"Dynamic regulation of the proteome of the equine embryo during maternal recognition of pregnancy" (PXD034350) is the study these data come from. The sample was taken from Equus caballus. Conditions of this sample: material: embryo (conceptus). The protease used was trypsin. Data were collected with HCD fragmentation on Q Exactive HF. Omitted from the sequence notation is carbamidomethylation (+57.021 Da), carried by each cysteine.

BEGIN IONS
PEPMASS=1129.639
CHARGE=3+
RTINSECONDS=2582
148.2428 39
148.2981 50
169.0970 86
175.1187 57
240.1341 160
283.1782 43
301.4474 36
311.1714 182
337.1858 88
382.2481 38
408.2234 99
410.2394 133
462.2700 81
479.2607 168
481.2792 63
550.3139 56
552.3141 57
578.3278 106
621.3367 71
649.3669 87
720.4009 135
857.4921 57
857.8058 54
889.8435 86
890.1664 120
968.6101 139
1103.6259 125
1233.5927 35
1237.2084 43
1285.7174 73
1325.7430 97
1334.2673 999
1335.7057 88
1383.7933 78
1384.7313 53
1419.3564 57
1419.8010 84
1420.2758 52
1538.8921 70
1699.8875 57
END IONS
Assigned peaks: [(169.0970, "int. AP"), (175.1187, "y1"), (240.1341, "b3"), (283.1782, "a4"), (311.1714, "b4"), (337.1858, "int. APAP"), (408.2234, "b5"), (410.2394, "int. PAAAV"), (462.2700, "int. PPPAV"), (479.2607, "b6"), (621.3367, "b8"), (720.4009, "b9"), (968.6101, "y8"), (1103.6259, "y21 2+"), (1237.2084, "y24 2+"), (1285.7174, "y25 2+"), (1325.7430, "y26-NH3 2+"), (1334.2673, "y26 2+"), (1383.7933, "y27 2+"), (1538.8921, "y31 2+")]
Interpretation: AAPAPAAAVPPPAVPGVAPVPTGVFTDIPISNIRR 90%
Formula: C156H252N42O42 | Backbone bonds with an ion: 11 of 34 | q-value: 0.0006 | Residues the ladder does not order: A1-P3, P12-V14, P15-D27, I28-R34